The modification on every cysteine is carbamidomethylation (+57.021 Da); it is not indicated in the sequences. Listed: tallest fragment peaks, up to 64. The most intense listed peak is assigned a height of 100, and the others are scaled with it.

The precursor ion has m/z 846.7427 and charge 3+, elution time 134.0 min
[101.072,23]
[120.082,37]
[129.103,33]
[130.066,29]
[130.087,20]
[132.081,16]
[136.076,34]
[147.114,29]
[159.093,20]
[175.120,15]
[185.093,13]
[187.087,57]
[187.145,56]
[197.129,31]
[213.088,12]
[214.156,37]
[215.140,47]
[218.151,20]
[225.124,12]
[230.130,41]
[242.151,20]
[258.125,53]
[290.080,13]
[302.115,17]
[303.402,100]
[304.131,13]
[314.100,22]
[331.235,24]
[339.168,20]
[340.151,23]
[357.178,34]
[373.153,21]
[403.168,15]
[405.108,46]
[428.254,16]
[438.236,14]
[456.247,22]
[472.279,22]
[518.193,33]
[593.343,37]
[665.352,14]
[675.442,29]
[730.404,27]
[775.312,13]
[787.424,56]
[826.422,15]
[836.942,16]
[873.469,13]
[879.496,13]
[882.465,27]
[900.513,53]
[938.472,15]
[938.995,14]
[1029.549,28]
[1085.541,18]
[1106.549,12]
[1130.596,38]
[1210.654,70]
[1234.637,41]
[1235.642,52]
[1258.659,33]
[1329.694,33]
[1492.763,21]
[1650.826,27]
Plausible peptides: {"AWDCEIIGTYAQTELGHGTFLR": "99%"}
Mods: only the fixed ones
Calculated monoisotopic mass: 2537.2009 Da
Mass error: +2.1 ppm
Intensity explained: 42%
Precursor neutral mass: 2537.206 Da
Marked peaks:
[101.072,23] imm. Q
[120.082,37] imm. F
[129.103,33] n/a
[130.066,29] n/a
[130.087,20] n/a
[132.081,16] n/a
[136.076,34] imm. Y
[147.114,29] n/a
[159.093,20] imm. W
[175.120,15] y1
[185.093,13] n/a
[187.087,57] n/a
[187.145,56] n/a
[197.129,31] n/a
[213.088,12] n/a
[214.156,37] n/a
[215.140,47] n/a
[218.151,20] n/a
[225.124,12] n/a
[230.130,41] a2
[242.151,20] n/a
[258.125,53] b2
[290.080,13] n/a
[302.115,17] n/a
[303.402,100] n/a
[304.131,13] n/a
[314.100,22] n/a
[331.235,24] n/a
[339.168,20] n/a
[340.151,23] n/a
[357.178,34] n/a
[373.153,21] b3
[403.168,15] CEI internal
[405.108,46] DCE internal
[428.254,16] n/a
[438.236,14] n/a
[456.247,22] n/a
[472.279,22] n/a
[518.193,33] DCEI internal
[593.343,37] y5
[665.352,14] y12^2
[675.442,29] n/a
[730.404,27] y6
[775.312,13] b6
[787.424,56] y7
[826.422,15] n/a
[836.942,16] n/a
[873.469,13] n/a
[879.496,13] n/a
[882.465,27] y16^2
[900.513,53] y8
[938.472,15] n/a
[938.995,14] y17^2
[1029.549,28] y9
[1085.541,18] n/a
[1106.549,12] n/a
[1130.596,38] y10
[1210.654,70] n/a
[1234.637,41] n/a
[1235.642,52] n/a
[1258.659,33] y11
[1329.694,33] y12
[1492.763,21] y13
[1650.826,27] y15

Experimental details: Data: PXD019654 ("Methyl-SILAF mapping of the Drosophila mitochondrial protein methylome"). The sample analysed here came from Drosophila melanogaster. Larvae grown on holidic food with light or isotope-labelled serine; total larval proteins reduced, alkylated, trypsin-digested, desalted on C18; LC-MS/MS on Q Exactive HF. Digested with trypsin. The peptide ions were fragmented by HCD.